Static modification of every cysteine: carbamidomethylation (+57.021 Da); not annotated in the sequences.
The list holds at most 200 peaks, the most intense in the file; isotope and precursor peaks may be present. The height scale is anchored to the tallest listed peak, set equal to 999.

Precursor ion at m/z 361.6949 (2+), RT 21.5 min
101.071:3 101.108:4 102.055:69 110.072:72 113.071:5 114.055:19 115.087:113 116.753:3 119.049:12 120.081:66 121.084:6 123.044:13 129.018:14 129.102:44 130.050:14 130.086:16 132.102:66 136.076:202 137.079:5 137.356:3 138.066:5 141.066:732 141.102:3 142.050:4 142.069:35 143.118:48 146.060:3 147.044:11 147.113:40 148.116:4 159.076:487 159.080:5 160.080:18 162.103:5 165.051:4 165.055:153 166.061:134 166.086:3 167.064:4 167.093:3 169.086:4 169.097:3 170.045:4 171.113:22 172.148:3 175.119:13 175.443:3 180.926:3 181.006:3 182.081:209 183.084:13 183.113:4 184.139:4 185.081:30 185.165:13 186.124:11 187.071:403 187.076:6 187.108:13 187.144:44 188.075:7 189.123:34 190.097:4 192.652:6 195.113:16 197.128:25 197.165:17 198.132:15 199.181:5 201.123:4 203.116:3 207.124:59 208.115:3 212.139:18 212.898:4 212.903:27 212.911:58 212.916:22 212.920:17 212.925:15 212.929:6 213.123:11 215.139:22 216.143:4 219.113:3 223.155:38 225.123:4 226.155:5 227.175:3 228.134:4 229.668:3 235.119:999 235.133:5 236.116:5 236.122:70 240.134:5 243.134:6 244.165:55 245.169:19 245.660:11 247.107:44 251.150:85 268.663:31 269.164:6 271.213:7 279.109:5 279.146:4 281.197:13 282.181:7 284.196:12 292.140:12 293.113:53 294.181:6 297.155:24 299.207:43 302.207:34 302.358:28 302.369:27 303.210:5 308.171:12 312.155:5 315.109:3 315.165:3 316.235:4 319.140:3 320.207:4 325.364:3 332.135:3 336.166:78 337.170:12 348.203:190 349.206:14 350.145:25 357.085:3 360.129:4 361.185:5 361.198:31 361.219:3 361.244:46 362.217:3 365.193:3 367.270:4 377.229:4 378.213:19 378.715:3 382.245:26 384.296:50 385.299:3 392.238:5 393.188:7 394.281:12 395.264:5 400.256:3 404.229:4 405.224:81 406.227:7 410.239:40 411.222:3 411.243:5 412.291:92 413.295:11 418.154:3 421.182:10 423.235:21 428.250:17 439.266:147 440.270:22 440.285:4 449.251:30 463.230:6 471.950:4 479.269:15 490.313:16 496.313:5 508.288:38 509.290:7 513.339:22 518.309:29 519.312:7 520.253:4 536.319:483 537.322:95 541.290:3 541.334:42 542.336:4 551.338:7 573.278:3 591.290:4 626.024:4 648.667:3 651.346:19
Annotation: 132.102 y1+, 189.123 y2+, 302.207 y3+, 439.266 y4+, 536.319 y5+, 268.663 y5++, 651.346 y6+, 187.071 b2+, 421.182 b4+, 591.290 b6+, 171.113 y2-H2O+, 284.196 y3-H2O+, 573.278 b6-H2O+, 159.076 a2+, 393.188 a4+, 308.171 internal HIG, 348.203 internal PHI, 350.145 internal DPH, 405.224 internal PHIG, 463.230 internal DPHI, 110.072 imm(H), 160.080 a2+ isotope, 269.164 y5++ isotope, 303.210 y3+ isotope, 349.206 internal PHI isotope, 406.227 internal PHIG isotope, 440.270 y4+ isotope, 537.322 y5+ isotope
Candidate: ADPHIGL (prob. 99%)
Mods: none | Formula: C32H51N9O10 | Monoisotopic mass: 721.3759 Da | Matched intensity: 32% | Cleavages seen: 6 of 6 | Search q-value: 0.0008 | Protein match: NADH-quinone oxidoreductase subunit D (nuoD, Q5ZRU1) | Taxon: Legionella pneumophila | Precursor neutral mass: 721.375 Da | Peptide ends: one end was not made by the enzyme | Order not fixed by the main ion series: none

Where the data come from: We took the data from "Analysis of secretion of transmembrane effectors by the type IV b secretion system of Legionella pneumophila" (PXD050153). The sample was taken from Legionella pneumophila. Peptides were generated by digestion with trypsin. Acquisition details: instrument Q Exactive, fragmentation HCD.